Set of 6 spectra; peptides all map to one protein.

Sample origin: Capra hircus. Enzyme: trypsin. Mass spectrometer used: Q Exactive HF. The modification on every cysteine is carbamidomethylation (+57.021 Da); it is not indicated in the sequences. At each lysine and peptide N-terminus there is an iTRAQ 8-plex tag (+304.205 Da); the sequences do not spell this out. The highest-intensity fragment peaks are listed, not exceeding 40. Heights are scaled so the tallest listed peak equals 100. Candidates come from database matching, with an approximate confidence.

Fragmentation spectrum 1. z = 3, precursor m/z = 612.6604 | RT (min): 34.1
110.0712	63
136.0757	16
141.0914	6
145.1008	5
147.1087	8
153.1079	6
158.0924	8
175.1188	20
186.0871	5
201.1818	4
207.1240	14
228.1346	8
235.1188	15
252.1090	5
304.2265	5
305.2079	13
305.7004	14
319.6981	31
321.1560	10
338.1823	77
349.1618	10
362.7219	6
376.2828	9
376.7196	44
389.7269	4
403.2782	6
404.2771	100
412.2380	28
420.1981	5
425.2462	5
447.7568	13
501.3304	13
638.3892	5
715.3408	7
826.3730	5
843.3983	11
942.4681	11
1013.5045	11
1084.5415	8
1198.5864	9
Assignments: 175.1188 = y1 +R | 338.1823 = y2 +Y | 715.3408 = y5 +VYD | 843.3983 = y6 +Q | 942.4681 = y7 +V | 1013.5045 = y8 +A | 1084.5415 = y9 +A | 1198.5864 = y10 +N | 404.2771 = b1 +V | 501.3304 = b2 +P | 638.3892 = b3 +H | 319.6981 = b3 2+ | 376.7196 = b4 2+ +N | 412.2380 = b5 2+ +A | 447.7568 = b6 2+ +A | 158.0924 = y1-NH3 | 321.1560 = y2-NH3 | 826.3730 = y6-NH3 | 376.2828 = a1 | 186.0871 = internal-NA | 207.1240 = internal-PH-CO | 228.1346 = internal-VQ | 235.1188 = internal-PH | 252.1090 = internal-HN | 349.1618 = internal-PHN | 420.1981 = internal-PHNA | 110.0712 = imm. H | 136.0757 = imm. Y
Best match: VPHNAAVQVYDYR, probability 99%

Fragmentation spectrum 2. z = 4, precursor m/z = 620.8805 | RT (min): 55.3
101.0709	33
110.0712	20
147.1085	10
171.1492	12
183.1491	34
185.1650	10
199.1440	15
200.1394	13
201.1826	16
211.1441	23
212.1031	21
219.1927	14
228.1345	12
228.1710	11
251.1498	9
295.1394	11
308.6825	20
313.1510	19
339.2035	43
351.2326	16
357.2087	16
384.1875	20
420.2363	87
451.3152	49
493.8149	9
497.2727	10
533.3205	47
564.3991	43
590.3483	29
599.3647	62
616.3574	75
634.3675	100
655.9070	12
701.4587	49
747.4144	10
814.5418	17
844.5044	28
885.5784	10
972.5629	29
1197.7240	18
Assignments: 451.3152 = y1 +K | 564.3991 = y2 +L | 701.4587 = y3 +H | 351.2326 = y3 2+ | 814.5418 = y4 +L | 885.5784 = y5 +A | 493.8149 = y6 2+ +T | 1197.7240 = y8 +PN | 599.3647 = y8 2+ | 655.9070 = y9 2+ +L | 420.2363 = b1 +D | 533.3205 = b2 +I | 634.3675 = b3 +T | 844.5044 = b5 +PL | 972.5629 = b6 +Q | 616.3574 = b3-H2O | 171.1492 = internal-VV-CO | 183.1491 = internal-PL-CO | 199.1440 = internal-VV | 200.1394 = internal-QV-CO | 211.1441 = internal-PL | 212.1031 = internal-PN | 228.1345 = internal-QV | 251.1498 = internal-LH | 295.1394 = internal-PNT-H2O | 313.1510 = internal-PNT | 339.2035 = internal-PLQ | 384.1875 = internal-PNTA | 497.2727 = internal-PNTAL | 101.0709 = imm. Q | 110.0712 = imm. H
Best match: DITPLQVVLPNTALHLK, probability 99%

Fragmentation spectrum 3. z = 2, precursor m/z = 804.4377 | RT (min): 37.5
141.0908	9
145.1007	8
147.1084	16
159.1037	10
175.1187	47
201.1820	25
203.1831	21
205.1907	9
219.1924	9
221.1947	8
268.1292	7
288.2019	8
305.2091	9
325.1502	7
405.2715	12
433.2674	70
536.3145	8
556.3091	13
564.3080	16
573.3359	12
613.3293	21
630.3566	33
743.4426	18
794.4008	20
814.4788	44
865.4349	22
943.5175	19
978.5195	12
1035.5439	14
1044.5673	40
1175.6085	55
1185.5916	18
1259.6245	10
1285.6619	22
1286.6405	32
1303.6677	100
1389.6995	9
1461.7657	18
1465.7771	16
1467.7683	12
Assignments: 175.1187 = y1 +R | 288.2019 = y2 +I | 573.3359 = y5 +PST | 630.3566 = y6 +G | 743.4426 = y7 +L | 814.4788 = y8 +A | 943.5175 = y9 +E | 1044.5673 = y10 +T | 1175.6085 = y11 +M | 433.2674 = b1 +Q | 564.3080 = b2 +M | 794.4008 = b4 +TE | 865.4349 = b5 +A | 978.5195 = b6 +L | 1035.5439 = b7 +G | 556.3091 = y5-NH3 | 613.3293 = y6-NH3 | 405.2715 = a1 | 536.3145 = a2
Best match: QMTEALGPSTIR, probability 99%

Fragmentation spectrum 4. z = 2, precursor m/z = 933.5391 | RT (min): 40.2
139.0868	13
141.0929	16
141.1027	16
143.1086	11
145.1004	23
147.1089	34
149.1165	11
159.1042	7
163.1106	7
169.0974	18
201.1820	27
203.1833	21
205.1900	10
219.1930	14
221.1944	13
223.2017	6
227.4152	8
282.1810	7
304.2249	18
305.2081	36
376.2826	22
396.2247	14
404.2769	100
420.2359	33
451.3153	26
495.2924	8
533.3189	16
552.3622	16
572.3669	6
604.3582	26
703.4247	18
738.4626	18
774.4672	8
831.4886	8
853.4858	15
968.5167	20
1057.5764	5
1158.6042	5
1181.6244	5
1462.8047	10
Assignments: 451.3153 = y1 +K | 420.2359 = b1 +D | 533.3189 = b2 +L | 604.3582 = b3 +A | 703.4247 = b4 +V | 774.4672 = b5 +A | 831.4886 = b6 +G | 1057.5764 = b8 +PE | 305.2081 = whole tag
Best match: DLAVAGPEMQVK, probability 90%

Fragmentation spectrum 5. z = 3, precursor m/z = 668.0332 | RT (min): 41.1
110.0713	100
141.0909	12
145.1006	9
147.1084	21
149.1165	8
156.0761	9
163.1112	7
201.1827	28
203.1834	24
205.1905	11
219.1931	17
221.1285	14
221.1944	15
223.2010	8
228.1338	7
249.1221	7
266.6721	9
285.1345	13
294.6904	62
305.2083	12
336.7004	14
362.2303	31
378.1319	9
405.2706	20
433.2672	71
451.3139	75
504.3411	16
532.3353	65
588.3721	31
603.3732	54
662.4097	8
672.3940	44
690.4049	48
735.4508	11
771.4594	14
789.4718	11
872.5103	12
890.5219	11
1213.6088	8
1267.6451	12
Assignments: 451.3139 = y1 +K | 588.3721 = y2 +H | 294.6904 = y2 2+ | 735.4508 = y3 +F | 1213.6088 = y7 | 362.2303 = b1 +G | 433.2672 = b2 +A | 532.3353 = b3 +V | 603.3732 = b4 +A | 690.4049 = b5 +S | 789.4718 = b6 +V | 890.5219 = b7 +T | 1267.6451 = b10 +FDD | 672.3940 = b5-H2O | 771.4594 = b6-H2O | 872.5103 = b7-H2O | 405.2706 = a2 | 504.3411 = a3 | 662.4097 = a5 | 221.1285 = internal-TF-CO | 249.1221 = internal-TF | 285.1345 = internal-FH | 110.0713 = imm. H | 305.2083 = whole tag
Best match: GAVASVTFDDFHK, probability 99%

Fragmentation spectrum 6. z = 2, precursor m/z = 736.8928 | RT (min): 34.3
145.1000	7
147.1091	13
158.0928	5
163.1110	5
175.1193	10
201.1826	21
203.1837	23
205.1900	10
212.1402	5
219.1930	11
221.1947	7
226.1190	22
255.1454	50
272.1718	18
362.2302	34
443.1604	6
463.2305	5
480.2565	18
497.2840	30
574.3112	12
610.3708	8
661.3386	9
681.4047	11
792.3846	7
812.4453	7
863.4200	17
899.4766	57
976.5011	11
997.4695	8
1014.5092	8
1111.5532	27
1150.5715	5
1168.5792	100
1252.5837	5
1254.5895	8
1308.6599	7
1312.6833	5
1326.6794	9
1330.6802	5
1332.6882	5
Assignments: 175.1193 = y1 +R | 272.1718 = y2 +P | 497.2840 = y4 +PQ | 610.3708 = y5 +L | 681.4047 = y6 +A | 812.4453 = y7 +M | 899.4766 = y8 +S | 1014.5092 = y9 +D | 1111.5532 = y10 +P | 362.2302 = b1 +G | 574.3112 = b3 +PD | 661.3386 = b4 +S | 792.3846 = b5 +M | 863.4200 = b6 +A | 976.5011 = b7 +L | 158.0928 = y1-NH3 | 255.1454 = y2-NH3 | 480.2565 = y4-NH3 | 997.4695 = y9-NH3 | 226.1190 = internal-PQ
Best match: GPDSMALPQPR, probability 99%

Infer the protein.
Major vault protein (MVP, A0A452DVK6).

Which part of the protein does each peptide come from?
DITPLQVVLPNTALHLK (108-124), VPHNAAVQVYDYR (462-474), GAVASVTFDDFHK (581-593), GPDSMALPQPR (613-623), QMTEALGPSTIR (797-808), DLAVAGPEMQVK (809-820).

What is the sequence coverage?
9% of the sequence (78 out of 890 residues).